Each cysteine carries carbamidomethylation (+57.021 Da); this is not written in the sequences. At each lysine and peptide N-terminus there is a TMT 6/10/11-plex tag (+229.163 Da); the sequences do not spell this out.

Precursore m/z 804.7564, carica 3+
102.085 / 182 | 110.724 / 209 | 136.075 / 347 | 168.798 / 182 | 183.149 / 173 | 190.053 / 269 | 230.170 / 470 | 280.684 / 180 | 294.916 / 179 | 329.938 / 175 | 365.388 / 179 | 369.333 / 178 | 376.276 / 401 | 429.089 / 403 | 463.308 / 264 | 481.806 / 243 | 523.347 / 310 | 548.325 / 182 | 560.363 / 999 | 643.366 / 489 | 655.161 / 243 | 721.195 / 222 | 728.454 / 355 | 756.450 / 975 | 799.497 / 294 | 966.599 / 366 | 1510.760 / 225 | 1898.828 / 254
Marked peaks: 376.276 [y1] | 463.308 [y2] | 560.363 [y3] | 280.684 [y3(2+)] | 643.366 [b4] | 756.450 [b5] | 966.599 [b7] | 728.454 [a5] | 136.075 [immonium Y] | 230.170 [whole tag]
Candidate: ELNGLPIMESNYFDPSK, fairly confident
Modified residues: only the fixed ones | Monoisotopic mass: 2411.2448 Da | Cleavages seen: 6 of 16 | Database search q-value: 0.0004 | Protein: NADH dehydrogenase [ubiquinone] 1 beta subcomplex subunit 11, mitochondrial (Ndufb11, A6JZT7) | Residues: 128-144 | Observed mass: 2411.247 Da | Order not shown by the fragments: E1-G4, P6-I7, M8-D14

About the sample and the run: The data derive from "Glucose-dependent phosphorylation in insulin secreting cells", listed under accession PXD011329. Biological source: Rattus norvegicus. Proteins were subjected to digestion with trypsin. The mass spectrometer used for acquisition was LTQ Orbitrap Elite.